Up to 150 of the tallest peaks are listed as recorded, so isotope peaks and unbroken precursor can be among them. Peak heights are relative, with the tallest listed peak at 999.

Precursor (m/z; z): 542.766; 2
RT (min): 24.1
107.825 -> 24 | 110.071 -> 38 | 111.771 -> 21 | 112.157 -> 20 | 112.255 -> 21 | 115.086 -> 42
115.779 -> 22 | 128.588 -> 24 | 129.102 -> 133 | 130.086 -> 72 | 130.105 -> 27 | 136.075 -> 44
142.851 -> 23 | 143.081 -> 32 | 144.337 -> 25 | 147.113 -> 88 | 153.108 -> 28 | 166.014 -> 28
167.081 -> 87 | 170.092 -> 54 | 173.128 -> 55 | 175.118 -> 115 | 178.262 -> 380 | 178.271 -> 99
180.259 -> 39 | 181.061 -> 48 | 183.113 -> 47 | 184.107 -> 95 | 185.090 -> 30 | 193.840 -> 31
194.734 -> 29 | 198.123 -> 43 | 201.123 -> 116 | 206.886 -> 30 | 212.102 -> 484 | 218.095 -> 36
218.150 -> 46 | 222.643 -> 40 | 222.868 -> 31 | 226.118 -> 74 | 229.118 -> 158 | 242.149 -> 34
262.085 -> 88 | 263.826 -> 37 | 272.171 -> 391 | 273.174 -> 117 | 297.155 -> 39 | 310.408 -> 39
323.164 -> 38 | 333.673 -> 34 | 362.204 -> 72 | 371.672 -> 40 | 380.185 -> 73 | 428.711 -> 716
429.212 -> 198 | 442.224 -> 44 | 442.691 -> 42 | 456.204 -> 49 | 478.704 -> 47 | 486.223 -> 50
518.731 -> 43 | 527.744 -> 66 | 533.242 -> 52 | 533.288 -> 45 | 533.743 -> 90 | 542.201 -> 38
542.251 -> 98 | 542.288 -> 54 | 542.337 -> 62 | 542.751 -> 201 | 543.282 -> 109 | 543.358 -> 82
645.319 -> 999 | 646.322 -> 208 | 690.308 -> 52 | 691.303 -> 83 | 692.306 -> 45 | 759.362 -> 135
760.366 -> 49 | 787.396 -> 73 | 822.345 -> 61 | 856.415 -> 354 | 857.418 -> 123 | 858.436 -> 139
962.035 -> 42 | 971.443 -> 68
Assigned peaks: 147.113: y_1 +K; 362.204: y_3 +SQ; 645.319: y_6 +PAD; 323.164: y_6 2+; 759.362: y_7 +N; 380.185: y_7 2+; 856.415: y_8 +P; 428.711: y_8 2+; 971.443: y_9 +D; 486.223: y_9 2+; 229.118: b_2 +ID; 129.102: y_1-H2O; 130.086: y_1-NH3; 371.672: y_7-NH3 2+; 201.123: a_2; 184.107: PN-CO internal; 212.102: PN internal; 130.105: y_1-H2O iso1; 429.212: y_8 2+ iso1; 646.322: y_6 iso1; 760.366: y_7 iso1; 857.418: y_8 iso1
Sequences that fit:
1. IDPNPADSQK (99%)
Elemental formula: C45H73N13O18 | Cleavages seen: 6 of 9 | From protein: TIP41-like protein (TIPRL, A0A096N0J9) | Residues: 258-267 | Order taken from the database: P5-D7, S8-Q9

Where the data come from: The sample: organism: Papio (baboon). The proteins underwent trypsin digestion. Precursors were fragmented using HCD; instrument: Orbitrap Fusion Lumos.